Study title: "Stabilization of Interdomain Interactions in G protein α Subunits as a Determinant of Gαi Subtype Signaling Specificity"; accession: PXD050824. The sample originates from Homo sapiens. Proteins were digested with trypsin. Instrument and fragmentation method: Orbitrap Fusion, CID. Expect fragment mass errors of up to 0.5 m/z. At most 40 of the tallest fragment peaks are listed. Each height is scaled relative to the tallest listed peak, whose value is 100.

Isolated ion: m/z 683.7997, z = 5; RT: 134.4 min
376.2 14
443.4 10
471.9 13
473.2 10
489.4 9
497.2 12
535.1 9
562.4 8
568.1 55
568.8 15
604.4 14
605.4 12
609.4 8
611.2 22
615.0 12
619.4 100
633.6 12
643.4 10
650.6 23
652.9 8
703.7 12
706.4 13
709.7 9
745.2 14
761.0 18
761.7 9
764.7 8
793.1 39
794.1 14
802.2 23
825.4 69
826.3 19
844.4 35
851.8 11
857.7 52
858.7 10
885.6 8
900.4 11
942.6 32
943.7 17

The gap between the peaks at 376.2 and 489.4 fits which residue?
Delta = 113.2; match: leucine or isoleucine (L/I) (residue mass 113.1).

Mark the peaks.
- y1, 376.2
- y2, 489.4
- y3, 604.4
- y6, 885.6
- y6^2, 443.4
- y7, 942.6
- y7^2, 471.9
- y8^2, 650.6
- y10^2, 764.7
- y11^2, 793.1
- y12^2, 857.7
- b7^2, 609.4
- b8^2, 652.9
- b9^2, 709.7
- b10^2, 745.2
- b11^2, 802.2
- b12^2, 851.8
- b17^3, 825.4
- b18^3, 844.4
- y7 iso1, 943.7

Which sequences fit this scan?
[+229.1629]-MK[+229.1629]GEVDVSLANVEGDLK[+229.1629]GPALDIK[+229.1629]
How sure: 99%
Close rivals: none found

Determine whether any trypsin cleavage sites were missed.
Missed after K2 and K17; count 2.

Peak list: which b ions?
b7, b8, b9, b10, b11, b12, b17 and b18.

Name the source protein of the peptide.
Neuroblast differentiation-associated protein AHNAK (AHNAK, Q09666), residues 3233 to 3256.

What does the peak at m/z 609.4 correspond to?
m/z 609.4 represents b7^2, namely the first 7 residues (MKGEVDV), charge 2+.